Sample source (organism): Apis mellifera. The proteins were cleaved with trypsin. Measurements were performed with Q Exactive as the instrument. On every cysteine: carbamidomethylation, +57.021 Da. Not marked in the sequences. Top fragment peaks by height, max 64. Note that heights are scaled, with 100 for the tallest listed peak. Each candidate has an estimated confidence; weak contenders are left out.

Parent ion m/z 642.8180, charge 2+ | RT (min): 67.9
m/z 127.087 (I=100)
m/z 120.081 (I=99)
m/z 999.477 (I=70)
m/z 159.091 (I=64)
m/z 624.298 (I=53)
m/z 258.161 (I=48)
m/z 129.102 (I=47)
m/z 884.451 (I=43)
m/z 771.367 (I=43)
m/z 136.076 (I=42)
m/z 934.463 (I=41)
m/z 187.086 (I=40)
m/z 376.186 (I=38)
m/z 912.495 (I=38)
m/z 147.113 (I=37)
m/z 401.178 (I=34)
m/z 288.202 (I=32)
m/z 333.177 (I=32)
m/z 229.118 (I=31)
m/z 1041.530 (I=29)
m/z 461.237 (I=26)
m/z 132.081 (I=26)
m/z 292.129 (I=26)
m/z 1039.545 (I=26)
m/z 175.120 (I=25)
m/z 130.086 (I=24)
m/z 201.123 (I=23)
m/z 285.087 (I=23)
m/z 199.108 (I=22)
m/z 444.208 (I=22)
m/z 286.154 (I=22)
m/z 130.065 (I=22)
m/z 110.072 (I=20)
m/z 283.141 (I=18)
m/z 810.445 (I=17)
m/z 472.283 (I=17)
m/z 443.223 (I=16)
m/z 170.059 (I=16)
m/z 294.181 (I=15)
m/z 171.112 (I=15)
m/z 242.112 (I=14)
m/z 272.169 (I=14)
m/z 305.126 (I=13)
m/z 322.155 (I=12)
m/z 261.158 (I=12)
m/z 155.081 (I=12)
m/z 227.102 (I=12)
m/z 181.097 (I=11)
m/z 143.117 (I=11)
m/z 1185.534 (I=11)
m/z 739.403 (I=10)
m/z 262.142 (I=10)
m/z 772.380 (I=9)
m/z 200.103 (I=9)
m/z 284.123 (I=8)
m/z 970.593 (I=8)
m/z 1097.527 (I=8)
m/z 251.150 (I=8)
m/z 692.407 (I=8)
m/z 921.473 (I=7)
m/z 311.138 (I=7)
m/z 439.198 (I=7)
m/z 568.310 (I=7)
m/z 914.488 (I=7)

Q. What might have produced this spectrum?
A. VWDLFYQADK
Match confidence: 0.99
Not ruled out: none

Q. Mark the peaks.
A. 120.081 [F immonium]; 999.477 [y8]; 159.091 [W immonium]; 624.298 [y5]; 258.161 [a2]; 129.102 [y1-H2O]; 884.451 [y7]; 771.367 [y6]; 136.076 [Y immonium]; 376.186 [int. DLF]; 147.113 [y1]; 401.178 [b3]; 333.177 [y3]; 229.118 [int. DL]; 461.237 [y4]; 292.129 [int. YQ]; 130.086 [y1-NH3]; 201.123 [int. DL-CO]; 444.208 [y4-NH3]; 286.154 [b2]; 283.141 [int. FY-CO]; 443.223 [y4-H2O]; 261.158 [int. LF]; 262.142 [y2]; 200.103 [int. QA]; 311.138 [int. FY]; 439.198 [int. FYQ]

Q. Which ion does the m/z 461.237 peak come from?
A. Ion y4 is the peak at m/z 461.237: the last 4 residues (QADK), charge 1+.

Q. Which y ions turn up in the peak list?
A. y1, y2, y3, y4, y5, y6, y7 and y8.